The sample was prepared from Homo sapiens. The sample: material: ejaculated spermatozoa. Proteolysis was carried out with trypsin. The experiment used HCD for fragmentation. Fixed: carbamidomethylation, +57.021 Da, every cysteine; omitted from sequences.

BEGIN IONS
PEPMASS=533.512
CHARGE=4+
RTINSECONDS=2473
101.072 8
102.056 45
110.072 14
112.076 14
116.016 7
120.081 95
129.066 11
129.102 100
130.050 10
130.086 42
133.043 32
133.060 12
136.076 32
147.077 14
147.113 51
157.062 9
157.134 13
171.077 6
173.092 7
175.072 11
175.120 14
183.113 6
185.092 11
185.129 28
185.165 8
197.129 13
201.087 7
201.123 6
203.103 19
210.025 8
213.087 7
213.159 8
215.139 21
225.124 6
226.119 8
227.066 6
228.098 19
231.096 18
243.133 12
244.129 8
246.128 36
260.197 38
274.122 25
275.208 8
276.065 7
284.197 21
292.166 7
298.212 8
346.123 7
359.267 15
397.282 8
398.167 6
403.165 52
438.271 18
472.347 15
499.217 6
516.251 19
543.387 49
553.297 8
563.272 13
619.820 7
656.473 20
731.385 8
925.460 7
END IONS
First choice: CLELFTELAEDKEN[+0.9840]YKK
Reliability: 99%
Molecular formula: C94H147N21O33S | Matched intensity: 50% | Bond coverage: 10 of 16 | Protein's organism: Homo sapiens | Neutral mass: 2130.019 Da | Order taken from the database: C1-L2, F5-E7, A9-E10, D11-E13
Explained peaks:
* 102.06 = imm. E
* 120.08 = imm. F
* 129.10 = y1-H2O
* 130.09 = y1-NH3
* 133.04 = a1
* 136.08 = imm. Y
* 147.11 = y1
* 246.13 = a2
* 274.12 = b2
* 275.21 = y2
* 403.17 = b3
* 438.27 = y3
* 516.25 = b4
* 553.30 = y4
* 563.27 = y9++
* 619.82 = y10++
* 925.46 = y7
Likely interfering peptide: SSASTTEDCIALVLK (3+), giving b2 175.07, y2 260.20, y3 359.27, y4 472.35, y5 543.39, y6 656.47